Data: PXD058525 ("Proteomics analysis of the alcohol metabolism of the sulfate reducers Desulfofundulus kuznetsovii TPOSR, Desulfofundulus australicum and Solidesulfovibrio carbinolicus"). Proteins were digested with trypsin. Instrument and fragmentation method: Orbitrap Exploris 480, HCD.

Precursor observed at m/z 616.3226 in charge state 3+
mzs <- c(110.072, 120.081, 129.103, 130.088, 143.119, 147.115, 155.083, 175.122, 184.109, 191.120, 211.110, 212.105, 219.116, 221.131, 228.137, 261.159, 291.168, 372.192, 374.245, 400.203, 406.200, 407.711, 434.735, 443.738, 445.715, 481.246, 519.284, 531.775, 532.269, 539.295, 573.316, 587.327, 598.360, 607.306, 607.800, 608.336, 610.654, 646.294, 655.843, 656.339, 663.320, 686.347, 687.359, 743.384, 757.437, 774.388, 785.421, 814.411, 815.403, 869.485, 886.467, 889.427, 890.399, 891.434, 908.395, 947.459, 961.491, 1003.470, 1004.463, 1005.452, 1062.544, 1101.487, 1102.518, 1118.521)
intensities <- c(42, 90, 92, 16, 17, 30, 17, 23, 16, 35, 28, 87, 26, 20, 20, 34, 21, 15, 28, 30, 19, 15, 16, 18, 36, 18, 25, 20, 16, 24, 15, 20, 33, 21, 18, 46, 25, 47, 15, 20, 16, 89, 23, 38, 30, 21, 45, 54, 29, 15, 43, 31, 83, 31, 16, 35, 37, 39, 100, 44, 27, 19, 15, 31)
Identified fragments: 147.115 -> y1 +K, 291.168 -> y3 +GS, 406.200 -> y4 +D, 519.284 -> y5 +I, 656.339 -> y6 +H, 743.384 -> y7 +S, 372.192 -> y7++, 814.411 -> y8 +A, 407.711 -> y8++, 961.491 -> y9 +F, 481.246 -> y9++, 1062.544 -> y10 +T, 531.775 -> y10++, 686.347 -> b6, 785.421 -> b7 +V, 886.467 -> b8 +T, 443.738 -> b8++, 129.103 -> y1-H2O, 130.088 -> y1-NH3, 434.735 -> b8-H2O++, 655.843 -> b12-H2O++, 610.654 -> precursor-NH3+++, 110.072 -> immonium H, 120.081 -> immonium F
Top candidate: RITEEGVTFASHIDGSK (fairly confident, 90%)
Modifications: none
Chemical formula: C79H127N23O28
Monoisotopic mass: 1845.9221 Da
Mass error: +12.9 ppm
Intensity explained: 40%
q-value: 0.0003
Measured neutral mass: 1845.946 Da
Residues whose order the peaks leave open: R1-G6, G15-S16